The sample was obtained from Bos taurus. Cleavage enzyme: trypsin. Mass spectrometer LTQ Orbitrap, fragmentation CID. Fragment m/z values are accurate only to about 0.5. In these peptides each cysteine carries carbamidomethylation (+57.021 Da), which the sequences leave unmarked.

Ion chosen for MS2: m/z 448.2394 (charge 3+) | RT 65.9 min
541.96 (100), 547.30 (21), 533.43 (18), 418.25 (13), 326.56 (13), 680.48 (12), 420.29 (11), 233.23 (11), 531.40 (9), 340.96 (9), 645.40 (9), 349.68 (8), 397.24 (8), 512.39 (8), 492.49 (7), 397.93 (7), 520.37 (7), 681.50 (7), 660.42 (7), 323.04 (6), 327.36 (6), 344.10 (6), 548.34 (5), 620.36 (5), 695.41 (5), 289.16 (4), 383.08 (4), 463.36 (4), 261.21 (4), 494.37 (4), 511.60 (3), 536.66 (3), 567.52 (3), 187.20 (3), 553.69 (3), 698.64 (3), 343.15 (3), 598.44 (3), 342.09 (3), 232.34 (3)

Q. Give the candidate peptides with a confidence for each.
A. EGYNKAVYTGIK
Confidence: high, 85%

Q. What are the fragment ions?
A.
187.20	b2
340.96	y6^2
418.25	y4
463.36	b8^2
533.43	b10-18^2
541.96	b10^2
680.48	y6